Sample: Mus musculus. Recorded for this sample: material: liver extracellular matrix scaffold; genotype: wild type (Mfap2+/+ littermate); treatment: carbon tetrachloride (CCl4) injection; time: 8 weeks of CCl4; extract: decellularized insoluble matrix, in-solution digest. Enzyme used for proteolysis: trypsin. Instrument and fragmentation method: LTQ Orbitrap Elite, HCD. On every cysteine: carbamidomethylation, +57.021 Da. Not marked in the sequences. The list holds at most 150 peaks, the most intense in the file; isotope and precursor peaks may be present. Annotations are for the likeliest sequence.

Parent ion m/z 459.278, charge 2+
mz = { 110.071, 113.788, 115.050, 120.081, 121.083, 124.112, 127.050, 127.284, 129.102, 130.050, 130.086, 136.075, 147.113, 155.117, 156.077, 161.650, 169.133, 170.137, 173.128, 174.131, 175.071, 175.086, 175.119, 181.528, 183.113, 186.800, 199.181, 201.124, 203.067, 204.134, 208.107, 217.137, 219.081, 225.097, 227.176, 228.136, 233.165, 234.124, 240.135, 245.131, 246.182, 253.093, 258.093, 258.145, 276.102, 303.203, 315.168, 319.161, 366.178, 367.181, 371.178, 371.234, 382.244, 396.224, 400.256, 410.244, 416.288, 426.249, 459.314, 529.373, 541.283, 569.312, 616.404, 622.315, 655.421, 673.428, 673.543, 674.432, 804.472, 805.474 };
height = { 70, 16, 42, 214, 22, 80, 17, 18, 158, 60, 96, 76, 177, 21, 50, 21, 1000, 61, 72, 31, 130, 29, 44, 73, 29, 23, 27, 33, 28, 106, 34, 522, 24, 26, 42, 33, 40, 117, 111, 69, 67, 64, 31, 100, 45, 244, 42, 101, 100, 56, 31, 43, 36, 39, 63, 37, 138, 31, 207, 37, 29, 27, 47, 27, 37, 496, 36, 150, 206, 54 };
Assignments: 217.137 a2; 673.428 y7; 303.203 y3; 804.472 y8; 147.113 y1; 129.102 y1-H2O; 674.432 y7 M+1; 416.288 y4; 240.135 internal GSI-H2O; 258.145 internal GSI; 130.086 y1-NH3; 245.131 b2; 246.182 y2; 805.474 y8 M+1; 616.404 y6; 276.102 internal MGS; 529.373 y5; 655.421 y7-H2O; 371.178 b4-H2O; 258.093 internal MGS-H2O
Sequence: LMGSILGVK
Conf.: 99%
Explained intensity: 44%
Bond coverage: 8 of 8
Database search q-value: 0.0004
Organism: Mus musculus
Observed mass: 916.541 Da
Residues the ladder does not order: none